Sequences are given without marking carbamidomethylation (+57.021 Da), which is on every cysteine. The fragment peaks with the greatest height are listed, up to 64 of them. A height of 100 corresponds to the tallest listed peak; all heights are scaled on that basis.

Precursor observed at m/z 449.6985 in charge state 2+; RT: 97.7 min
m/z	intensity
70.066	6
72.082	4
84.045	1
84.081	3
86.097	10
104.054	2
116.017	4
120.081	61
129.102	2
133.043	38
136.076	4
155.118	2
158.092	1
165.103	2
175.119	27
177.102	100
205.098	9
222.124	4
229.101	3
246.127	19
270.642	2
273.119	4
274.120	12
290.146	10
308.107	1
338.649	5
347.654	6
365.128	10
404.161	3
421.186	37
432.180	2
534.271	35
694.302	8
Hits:
  GFCLMDR | very high
Mods: only the fixed ones | Share of listed intensity explained: 91% | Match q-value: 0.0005 | Observed mass: 897.382 Da
Assignments:
70.066	6	?
72.082	4	?
84.045	1	?
84.081	3	?
86.097	10	imm(L/I)
104.054	2	imm(M)
116.017	4	?
120.081	61	imm(F)
129.102	2	?
133.043	38	imm(C(cam))
136.076	4	?
155.118	2	?
158.092	1	y1-NH3+
165.103	2	?
175.119	27	y1+
177.102	100	a2+
205.098	9	b2+
222.124	4	?
229.101	3	?
246.127	19	internal CL-CO
270.642	2	?
273.119	4	y2-NH3+
274.120	12	internal CL
290.146	10	y2+
308.107	1	internal FC
338.649	5	y5-H2O++
347.654	6	y5++
365.128	10	b3+
404.161	3	y3-NH3+
421.186	37	y3+
432.180	2	?
534.271	35	y4+
694.302	8	y5+

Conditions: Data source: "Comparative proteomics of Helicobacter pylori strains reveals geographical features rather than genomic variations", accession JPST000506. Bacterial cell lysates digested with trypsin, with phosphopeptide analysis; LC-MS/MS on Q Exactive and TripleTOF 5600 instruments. Experimental condition: organism: Helicobacter pylori. Proteins were cut into peptides with trypsin.